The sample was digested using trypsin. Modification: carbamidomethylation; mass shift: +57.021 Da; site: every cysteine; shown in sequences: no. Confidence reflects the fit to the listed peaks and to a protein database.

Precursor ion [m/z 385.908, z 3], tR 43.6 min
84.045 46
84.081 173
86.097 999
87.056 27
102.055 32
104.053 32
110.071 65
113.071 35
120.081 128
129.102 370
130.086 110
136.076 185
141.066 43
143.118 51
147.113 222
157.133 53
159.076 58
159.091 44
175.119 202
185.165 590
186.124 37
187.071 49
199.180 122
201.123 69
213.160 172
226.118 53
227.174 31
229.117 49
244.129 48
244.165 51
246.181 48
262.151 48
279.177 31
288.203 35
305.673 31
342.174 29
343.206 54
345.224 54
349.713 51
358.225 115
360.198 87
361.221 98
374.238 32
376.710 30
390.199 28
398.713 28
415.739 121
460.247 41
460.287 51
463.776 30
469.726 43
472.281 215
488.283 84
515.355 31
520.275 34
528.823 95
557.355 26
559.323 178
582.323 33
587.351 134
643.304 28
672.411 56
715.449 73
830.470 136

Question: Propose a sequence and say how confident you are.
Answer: VLLDKVNGAVK
Probability: 0.99

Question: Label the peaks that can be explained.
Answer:
ion	m/z
immonium K-NH3	84.08
immonium L/I	86.10
immonium N	87.06
y1-H2O	129.10
y1-NH3	130.09
y1	147.11
a2	185.17
LL-CO internal	199.18
LD-CO internal	201.12
b2	213.16
LL internal	227.17
LD internal	229.12
DK internal	244.13
y2	246.18
VNGA internal	342.17
y7-NH3^2+	349.71
y7^2+	358.23
y4	374.24
y8^2+	415.74
y9^2+	472.28
y5	488.28
y10^2+	528.82
y6	587.35
y7	715.45
y8	830.47

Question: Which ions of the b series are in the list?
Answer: b2.

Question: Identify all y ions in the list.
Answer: y1, y2, y4, y5, y6, y7, y8, y9 and y10.

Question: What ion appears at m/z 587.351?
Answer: The ion observed at m/z 587.351 is y6. It represents the last 6 residues (VNGAVK), charge 1+.

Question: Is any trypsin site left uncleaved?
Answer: 1, on the C-terminal side of K5.